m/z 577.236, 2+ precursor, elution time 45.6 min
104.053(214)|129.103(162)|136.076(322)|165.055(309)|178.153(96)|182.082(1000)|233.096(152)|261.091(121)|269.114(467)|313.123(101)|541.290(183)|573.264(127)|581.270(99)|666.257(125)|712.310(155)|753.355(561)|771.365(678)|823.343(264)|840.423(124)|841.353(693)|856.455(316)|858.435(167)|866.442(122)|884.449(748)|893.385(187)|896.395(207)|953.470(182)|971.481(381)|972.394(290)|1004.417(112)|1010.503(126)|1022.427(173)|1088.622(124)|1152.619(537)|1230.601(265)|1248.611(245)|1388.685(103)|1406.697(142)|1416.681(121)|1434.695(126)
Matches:
  MENIHSEMY [99%]
Modifications: none | Calculated monoisotopic mass: 1152.4580 Da | Share of listed intensity explained: 37% | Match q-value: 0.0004 | Protein's organism: Homo sapiens
Ions assigned:
m/z 104.053: immonium M
m/z 136.076: immonium Y
m/z 182.082: y1
m/z 233.096: a2
m/z 261.091: b2
m/z 313.123: y2
m/z 666.257: y5
m/z 712.310: b6
m/z 823.343: b7-H2O
m/z 841.353: b7
m/z 893.385: y7
m/z 972.394: b8
m/z 1004.417: y8-H2O
m/z 1022.427: y8
Likely also present: RTEEGPTLSY, 2+, precursor 576.78. Ions: y2 269.114, b5 573.264, b7 771.365, b8 884.449, b9 971.481

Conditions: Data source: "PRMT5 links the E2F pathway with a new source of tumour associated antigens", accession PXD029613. Sample: Homo sapiens. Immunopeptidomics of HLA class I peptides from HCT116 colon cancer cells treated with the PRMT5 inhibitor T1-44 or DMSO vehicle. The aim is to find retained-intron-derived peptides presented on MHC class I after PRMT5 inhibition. The sample: strain: HCT116; material: colon cancer cells. No protease was added before measurement. Acquired on Orbitrap Fusion Lumos.